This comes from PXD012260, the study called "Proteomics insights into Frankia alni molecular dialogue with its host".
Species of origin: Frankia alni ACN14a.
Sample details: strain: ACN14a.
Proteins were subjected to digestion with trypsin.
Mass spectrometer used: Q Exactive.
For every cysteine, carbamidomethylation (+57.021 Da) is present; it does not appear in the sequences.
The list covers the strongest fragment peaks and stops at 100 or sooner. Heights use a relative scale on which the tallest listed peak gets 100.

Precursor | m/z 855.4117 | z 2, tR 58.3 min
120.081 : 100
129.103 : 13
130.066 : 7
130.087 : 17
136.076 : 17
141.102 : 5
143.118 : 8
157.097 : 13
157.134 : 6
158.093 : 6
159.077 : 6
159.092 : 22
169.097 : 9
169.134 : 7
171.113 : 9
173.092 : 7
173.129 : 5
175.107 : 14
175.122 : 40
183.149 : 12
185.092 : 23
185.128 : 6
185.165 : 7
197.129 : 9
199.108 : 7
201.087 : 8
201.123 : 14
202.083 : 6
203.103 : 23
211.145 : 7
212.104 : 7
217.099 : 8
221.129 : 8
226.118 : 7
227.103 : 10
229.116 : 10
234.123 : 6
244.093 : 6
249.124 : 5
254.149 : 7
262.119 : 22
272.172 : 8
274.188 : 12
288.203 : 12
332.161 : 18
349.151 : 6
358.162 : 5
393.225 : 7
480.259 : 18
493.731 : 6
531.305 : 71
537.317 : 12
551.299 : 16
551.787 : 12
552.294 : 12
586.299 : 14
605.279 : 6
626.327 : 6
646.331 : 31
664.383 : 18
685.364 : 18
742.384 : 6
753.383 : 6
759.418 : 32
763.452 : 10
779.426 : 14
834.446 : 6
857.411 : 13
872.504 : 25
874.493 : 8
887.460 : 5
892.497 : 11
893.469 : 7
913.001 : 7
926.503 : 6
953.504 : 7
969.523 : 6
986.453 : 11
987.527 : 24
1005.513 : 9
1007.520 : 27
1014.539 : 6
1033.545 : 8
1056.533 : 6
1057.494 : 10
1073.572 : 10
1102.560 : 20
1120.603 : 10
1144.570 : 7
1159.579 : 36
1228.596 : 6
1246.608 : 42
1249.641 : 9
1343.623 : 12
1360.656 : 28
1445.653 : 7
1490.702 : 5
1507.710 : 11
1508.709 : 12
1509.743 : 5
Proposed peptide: TTFNSGDDLLDGWLR [confident, 99%]
Chemical formula: C75H112N20O26 | Theoretical neutral mass: 1708.8057 Da | Backbone bonds with an ion: 12 of 14 | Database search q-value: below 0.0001 | Organism: Frankia alni | Stretches of unproven order: G12-W13
Fragment assignments:
175.122 y1
288.203 y2
531.305 y4
646.331 y5
759.418 y6
872.504 y7
987.527 y8
1102.560 y9
551.787 y9^2+
1159.579 y10
1246.608 y11
1360.656 y12
1507.710 y13
203.103 b2
158.093 y1-NH3
742.384 y6-NH3
969.523 y8-H2O
1228.596 y11-H2O
1343.623 y12-NH3
1490.702 y13-NH3
185.092 b2-H2O
332.161 b3-H2O
175.107 a2
202.083 int(NS)
221.129 int(TF-CO)
234.123 int(FN-CO)
249.124 int(TF)
262.119 int(FN)
349.151 int(FNS)
120.081 immonium F
159.092 immonium W
552.294 y9^2+ 13C
1508.709 y13 13C